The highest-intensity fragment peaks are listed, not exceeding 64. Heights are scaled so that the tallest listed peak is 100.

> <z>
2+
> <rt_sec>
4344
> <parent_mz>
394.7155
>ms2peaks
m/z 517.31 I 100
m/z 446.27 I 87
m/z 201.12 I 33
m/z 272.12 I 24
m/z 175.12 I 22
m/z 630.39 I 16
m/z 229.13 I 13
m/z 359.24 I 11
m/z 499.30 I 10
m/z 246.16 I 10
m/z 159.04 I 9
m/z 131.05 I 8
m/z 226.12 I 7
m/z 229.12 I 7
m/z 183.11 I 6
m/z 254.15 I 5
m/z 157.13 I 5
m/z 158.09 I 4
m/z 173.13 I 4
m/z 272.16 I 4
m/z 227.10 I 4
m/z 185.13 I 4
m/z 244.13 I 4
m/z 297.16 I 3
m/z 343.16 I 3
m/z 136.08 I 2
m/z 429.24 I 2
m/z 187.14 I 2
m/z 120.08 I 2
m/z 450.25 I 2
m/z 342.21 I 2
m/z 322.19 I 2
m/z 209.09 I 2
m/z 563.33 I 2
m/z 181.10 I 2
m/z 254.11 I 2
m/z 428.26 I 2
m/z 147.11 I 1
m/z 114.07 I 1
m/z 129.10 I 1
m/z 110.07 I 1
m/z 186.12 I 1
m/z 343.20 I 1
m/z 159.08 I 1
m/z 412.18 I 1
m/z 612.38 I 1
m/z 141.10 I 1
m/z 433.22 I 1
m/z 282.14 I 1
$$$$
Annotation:
mz,ion
175.12,y1
246.16,y2
359.24,y3
446.27,y4
517.31,y5
630.39,y6
159.04,b1
272.12,b2
343.16,b3
158.09,y1-17
229.13,y2-17
342.21,y3-17
428.26,y4-18
429.24,y4-17
499.30,y5-18
612.38,y6-18
254.11,b2-18
412.18,b4-18
131.05,a1
244.13,a2
157.13,int(LA-28)
159.08,int(AS)
173.13,int(SI-28)
183.11,int(SI-18)
185.13,int(LA)
201.12,int(SI)
254.15,int(LAS-18)
272.16,int(LAS)
343.20,int(ASIA)
Best candidate: (carb)-DLASIAR
Confidence in the match: 90%
Alternatives: none close
Chemical formula: C32H57N11O12
Monoisotopic mass: 787.4188 Da
Matched intensity: 89%
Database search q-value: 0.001
Protein match: Thrombospondin-1 (THBS1, P07996)
Location: 190-196

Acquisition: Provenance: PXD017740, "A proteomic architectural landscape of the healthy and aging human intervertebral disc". Organism: Homo sapiens. Sample details: material: intervertebral disc; extract: 4M guanidine hydrochloride extract, tryptic peptides; fraction: high pH reversed-phase fraction 2. Proteolysis was carried out with trypsin. Run on Orbitrap Fusion Lumos, fragmented with HCD.